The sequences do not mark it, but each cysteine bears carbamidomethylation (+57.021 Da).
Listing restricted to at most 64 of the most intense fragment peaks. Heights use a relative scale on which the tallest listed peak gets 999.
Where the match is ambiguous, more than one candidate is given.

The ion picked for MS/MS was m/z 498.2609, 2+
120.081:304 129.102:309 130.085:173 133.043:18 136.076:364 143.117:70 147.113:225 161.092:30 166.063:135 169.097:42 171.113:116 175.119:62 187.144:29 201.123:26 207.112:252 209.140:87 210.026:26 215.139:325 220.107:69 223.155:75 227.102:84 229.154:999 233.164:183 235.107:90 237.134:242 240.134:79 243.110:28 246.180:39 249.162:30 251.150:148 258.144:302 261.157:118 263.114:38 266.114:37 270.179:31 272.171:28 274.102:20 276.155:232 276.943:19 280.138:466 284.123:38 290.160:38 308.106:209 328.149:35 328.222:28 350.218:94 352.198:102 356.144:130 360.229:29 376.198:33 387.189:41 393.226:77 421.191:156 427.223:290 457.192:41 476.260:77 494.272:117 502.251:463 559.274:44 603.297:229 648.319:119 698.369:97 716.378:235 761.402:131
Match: [+43.0058]-VHLTPEEK
Chance of being right: 90%
Alternative assignments: none in contention
PTMs: carbamylation on the N-terminus | Calculated mass: 994.5084 Da | Mass error: -1.1 ppm | Cleavages seen: 6 of 7 | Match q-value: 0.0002 | Measured neutral mass: 994.507 Da
Labelled peaks: 129.102 = y(1)-H2O | 130.085 = y(1)-NH3 | 147.113 = y(1) | 258.144 = y(2)-H2O | 276.155 = y(2) | 280.138 = b(2) | 328.149 = TPE internal | 352.198 = HLT internal | 356.144 = PEE internal | 387.189 = y(3)-H2O | 393.226 = b(3) | 427.223 = y(7) 2+ | 457.192 = TPEE internal | 476.260 = b(4)-H2O | 494.272 = b(4) | 502.251 = y(4) | 603.297 = y(5) | 698.369 = y(6)-H2O | 716.378 = y(6)

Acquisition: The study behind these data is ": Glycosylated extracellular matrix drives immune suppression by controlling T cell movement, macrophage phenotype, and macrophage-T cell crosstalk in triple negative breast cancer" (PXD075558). Taxon: Homo sapiens. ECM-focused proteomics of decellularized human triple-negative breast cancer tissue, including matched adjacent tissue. Protein cleavage by trypsin. Acquired on Q Exactive.